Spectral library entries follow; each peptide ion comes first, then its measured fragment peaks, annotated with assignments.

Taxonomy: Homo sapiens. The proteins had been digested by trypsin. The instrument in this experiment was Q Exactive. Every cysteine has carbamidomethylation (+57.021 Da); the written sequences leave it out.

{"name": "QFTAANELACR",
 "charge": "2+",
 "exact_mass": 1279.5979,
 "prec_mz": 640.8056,
 "peaks": {"120.08": [4, "Imm-F"], "136.08": 1, "165.10": 5, "171.08": 1, "175.12": [2, "y1"], "201.12": 1, "210.03": 1, "231.11": 3, "237.12": 3, "248.14": [2, "a2"], "258.13": [3, "b2-H2O"], "274.12": 3, "275.08": 2, "276.13": [1, "b2"], "280.11": 2, "291.08": 4, "308.11": 11, "315.17": 2, "342.14": 3, "344.10": 1, "351.17": 3, "360.16": [5, "b3-NH3"], "362.11": 1, "365.13": 2, "385.19": 2, "394.15": 1, "406.19": [6, "y3"], "413.18": 3, "422.15": 1, "422.50": 1, "426.20": 1, "431.19": [2, "b4-NH3"], "464.16": 2, "475.20": 2, "511.29": 9, "519.27": [11, "y4"], "539.28": 6, "622.80": 5, "631.80": [17, "precursor-H2O²⁺"], "648.31": [8, "y5"], "741.35": 86, "762.36": 33, "833.40": [46, "y7"], "904.43": [43, "y8"], "911.46": 27, "1005.48": [100, "y9"]}}
Reliability: 99%

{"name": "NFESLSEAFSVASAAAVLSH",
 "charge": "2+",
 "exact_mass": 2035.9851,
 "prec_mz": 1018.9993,
 "peaks": {"120.08": [2, "Imm-F"], "156.08": [6, "y1"], "159.87": 1, "201.12": [1, "int. SL"], "217.10": 1, "225.10": [2, "y2-H2O"], "234.12": [13, "a2"], "243.11": [11, "y2"], "245.09": [2, "b2-NH3"], "262.12": [17, "b2"], "277.12": [2, "int. FE"], "283.14": 1, "288.12": [5, "int. SEA"], "301.15": [1, "int. ASAA"], "338.18": [2, "y3-H2O"], "346.14": [3, "int. FES-H2O"], "356.19": [17, "y3"], "364.15": [3, "int. FES"], "374.13": [4, "b3-NH3"], "382.21": 2, "391.16": [26, "b3"], "417.18": 3, "433.17": 4, "443.16": 3, "453.24": 3, "455.26": [13, "y4"], "460.18": [25, "b4-H2O"], "478.19": [11, "b4"], "513.31": 4, "526.30": [19, "y5"], "540.28": 15, "558.28": 4, "564.69": 4, "573.27": [8, "b5-H2O"], "597.33": [19, "y6"], "639.35": 5, "668.37": [11, "y7"], "687.35": 7, "755.41": [27, "y8"], "826.44": [47, "y9"], "1012.54": [73, "y11"], "1159.60": [78, "y12"], "1230.65": [53, "y13"], "1446.72": [100, "y15"]}}
Reliability: 99%

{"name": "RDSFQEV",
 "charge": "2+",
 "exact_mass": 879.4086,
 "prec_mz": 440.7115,
 "peaks": {"120.08": [5, "Imm-F"], "131.08": 2, "134.99": 2, "136.08": 4, "147.11": 2, "171.08": 2, "175.12": 2, "183.11": 6, "193.00": 4, "195.00": 3, "210.03": 28, "211.01": 24, "211.11": 1, "212.02": 19, "213.00": 19, "213.09": 1, "226.02": 4, "227.00": 9, "229.00": 7, "229.12": [13, "y2-H2O"], "230.03": 4, "239.63": 3, "241.08": 5, "244.17": 3, "249.16": 1, "251.07": 4, "272.14": [2, "b2"], "294.15": 2, "359.17": [20, "b3"], "373.21": 2, "478.24": [37, "a4"], "506.24": [74, "b4"], "523.26": 47, "606.30": [46, "a5"], "634.29": [100, "b5"], "718.32": 28, "735.34": [76, "a6"], "746.31": [14, "b6-NH3"], "763.34": [94, "b6"]}}
Reliability: 95%

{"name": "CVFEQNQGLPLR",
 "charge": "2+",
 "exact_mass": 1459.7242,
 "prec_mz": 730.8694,
 "peaks": {"232.11": [9, "a2"], "260.11": [4, "b2"], "368.23": [2, "y3-NH3"], "385.26": [10, "y3"], "407.18": [2, "b3"], "555.36": [7, "y5"], "683.42": [5, "y6"], "780.44": [2, "y7-NH3"], "797.46": [16, "y7"], "908.50": [8, "y8-NH3"], "925.52": [24, "y8"], "1036.56": [6, "y9-H2O"], "1054.56": [35, "y9"], "1184.62": 9, "1201.63": [100, "y10"]}}
Reliability: 99%